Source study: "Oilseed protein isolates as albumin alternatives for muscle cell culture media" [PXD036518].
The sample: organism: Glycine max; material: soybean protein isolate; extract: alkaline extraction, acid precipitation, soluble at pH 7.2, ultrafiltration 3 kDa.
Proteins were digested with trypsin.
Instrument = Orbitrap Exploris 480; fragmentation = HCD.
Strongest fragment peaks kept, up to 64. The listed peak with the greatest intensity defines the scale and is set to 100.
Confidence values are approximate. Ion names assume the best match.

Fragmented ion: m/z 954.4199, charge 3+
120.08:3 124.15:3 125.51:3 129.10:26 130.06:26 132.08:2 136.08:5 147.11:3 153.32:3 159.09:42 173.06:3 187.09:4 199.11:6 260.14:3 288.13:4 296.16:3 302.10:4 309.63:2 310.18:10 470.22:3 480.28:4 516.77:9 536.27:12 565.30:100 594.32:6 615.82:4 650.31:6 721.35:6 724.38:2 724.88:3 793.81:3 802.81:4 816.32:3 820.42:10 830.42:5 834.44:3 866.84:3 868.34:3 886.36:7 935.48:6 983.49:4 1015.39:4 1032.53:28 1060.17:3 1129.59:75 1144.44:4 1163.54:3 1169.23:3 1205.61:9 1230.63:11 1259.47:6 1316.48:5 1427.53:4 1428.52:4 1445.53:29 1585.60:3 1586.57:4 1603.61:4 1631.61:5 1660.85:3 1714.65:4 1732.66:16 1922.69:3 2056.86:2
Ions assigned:
* 129.10 = y1-H2O
* 136.08 = imm. Y
* 147.11 = y1
* 159.09 = imm. W
* 173.06 = internal-DG
* 199.11 = internal-TP
* 260.14 = internal-WT-CO
* 288.13 = internal-WT
* 296.16 = internal-TPP
* 302.10 = internal-EDG
* 310.18 = y2
* 470.22 = b4
* 480.28 = internal-PPTIA
* 516.77 = y9++
* 536.27 = y4
* 565.30 = y10++
* 594.32 = internal-PPTIAN
* 615.82 = y11++
* 650.31 = y5
* 721.35 = y6
* 816.32 = b13++
* 834.44 = y7
* 866.84 = b14++
* 868.34 = b7-H2O
* 886.36 = b7
* 935.48 = y8
* 1015.39 = b8
* 1032.53 = y9
* 1129.59 = y10
* 1144.44 = b9
* 1230.63 = y11
* 1259.47 = b10
* 1316.48 = b11
* 1427.53 = b12-H2O
* 1428.52 = b12-NH3
* 1445.53 = b12
* 1603.61 = a13
* 1631.61 = b13
* 1714.65 = b14-H2O
* 1732.66 = b14
First choice: KPEDWDDEEDGEWTPPTIANPEYK (confidence 99%)
Modifications: none | Elemental formula: C127H177N29O47 | Error: +0.9 ppm | Share of listed intensity explained: 81% | Bonds covered: 17 of 23 | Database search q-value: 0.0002 | Order taken from the database: K1-D4, W5-D7, P21-E22